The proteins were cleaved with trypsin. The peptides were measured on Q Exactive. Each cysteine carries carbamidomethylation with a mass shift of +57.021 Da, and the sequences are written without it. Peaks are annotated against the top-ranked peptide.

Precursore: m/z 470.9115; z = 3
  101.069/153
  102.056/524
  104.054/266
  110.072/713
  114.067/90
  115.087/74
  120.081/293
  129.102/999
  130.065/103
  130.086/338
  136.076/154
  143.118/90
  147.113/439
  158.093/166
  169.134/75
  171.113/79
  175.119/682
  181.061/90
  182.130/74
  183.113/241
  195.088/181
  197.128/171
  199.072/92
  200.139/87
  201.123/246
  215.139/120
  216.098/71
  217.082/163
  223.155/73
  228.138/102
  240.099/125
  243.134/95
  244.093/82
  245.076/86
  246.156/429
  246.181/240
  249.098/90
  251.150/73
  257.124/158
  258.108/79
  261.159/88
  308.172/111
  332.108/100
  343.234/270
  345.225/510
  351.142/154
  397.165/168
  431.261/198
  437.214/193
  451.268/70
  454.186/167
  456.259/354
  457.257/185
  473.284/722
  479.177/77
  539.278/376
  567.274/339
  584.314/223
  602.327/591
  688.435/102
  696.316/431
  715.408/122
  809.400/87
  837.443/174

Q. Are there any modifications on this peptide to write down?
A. Negative.

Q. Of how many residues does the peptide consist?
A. 12 residues.

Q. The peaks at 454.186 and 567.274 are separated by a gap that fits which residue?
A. It works out to 113.088, which fits leucine or isoleucine (L/I) (residue mass 113.084).

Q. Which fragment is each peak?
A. 175.119 is y1, 246.156 is y2, 345.225 is y3, 473.284 is y4, 602.327 is y5, 715.408 is y6, 397.165 is b3, 454.186 is b4, 567.274 is b5, 696.316 is b6, 809.400 is b7, 158.093 is y1-NH3, 456.259 is y4-NH3, 584.314 is y5-H2O, 539.278 is a5, 143.118 is int(GL-CO), 171.113 is int(GL), 195.088 is int(HG), 215.139 is int(LE-CO), 240.099 is int(EQ-H2O), 243.134 is int(LE), 258.108 is int(EQ), 308.172 is int(HGL), 437.214 is int(HGLE), 102.056 is E immonium, 104.054 is M immonium, 110.072 is H immonium

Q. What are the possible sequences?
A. MQHGLELEQVAR, 99%

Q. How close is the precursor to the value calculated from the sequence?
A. That is an error of +2.9 ppm, since the calculated m/z is 470.9101.

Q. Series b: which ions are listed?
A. b3, b4, b5, b6 and b7.